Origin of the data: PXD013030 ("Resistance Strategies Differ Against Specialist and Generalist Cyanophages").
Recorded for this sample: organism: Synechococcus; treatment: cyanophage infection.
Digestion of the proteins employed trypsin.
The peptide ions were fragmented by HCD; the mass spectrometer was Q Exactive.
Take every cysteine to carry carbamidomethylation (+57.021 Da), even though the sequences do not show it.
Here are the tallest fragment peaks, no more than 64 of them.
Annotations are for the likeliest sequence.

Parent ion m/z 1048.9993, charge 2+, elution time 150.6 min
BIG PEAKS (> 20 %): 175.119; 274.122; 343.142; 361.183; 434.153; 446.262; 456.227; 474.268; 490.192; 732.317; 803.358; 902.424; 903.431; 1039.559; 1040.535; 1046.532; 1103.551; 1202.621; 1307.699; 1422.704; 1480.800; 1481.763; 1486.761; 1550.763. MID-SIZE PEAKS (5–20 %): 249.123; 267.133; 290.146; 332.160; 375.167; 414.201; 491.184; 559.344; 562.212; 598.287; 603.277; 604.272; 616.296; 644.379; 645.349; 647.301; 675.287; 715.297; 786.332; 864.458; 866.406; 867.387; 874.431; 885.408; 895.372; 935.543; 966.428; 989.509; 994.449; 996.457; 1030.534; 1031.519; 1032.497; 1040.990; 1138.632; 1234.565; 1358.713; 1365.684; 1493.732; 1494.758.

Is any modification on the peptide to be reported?
Yes, namely oxidation on M14.

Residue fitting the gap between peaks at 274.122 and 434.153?
A gap of 160.031 fits cysteine (C) with carbamidomethylation, residue mass 160.031.

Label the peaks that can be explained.
175.12 y1 +R; 290.15 y2 +D; 361.18 y3 +A; 474.27 y4 +I; 644.38 y6 +AV; 989.51 y9 +PTM(+15.99); 1046.53 y10 +G; 1103.55 y11 +G; 1202.62 y12 +V; 1365.68 y13 +Y; 1422.70 y14 +G; 1493.73 y15 +A; 1550.76 y16 +G; 274.12 b2 +IC; 434.15 b3 +C; 732.32 b7; 994.45 b9 +YV; 1039.56 y11-CH4SO; 1358.71 y14-CH4SO; 1486.76 y16-CH4SO; 903.43 y18-H2O^2+

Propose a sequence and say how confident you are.
ICCIGAGYVGGPTM(+15.99)AVIADR (prob. 99%)

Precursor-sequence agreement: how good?
The calculated m/z equals 1048.9999; accordingly, the error equals -0.6 ppm.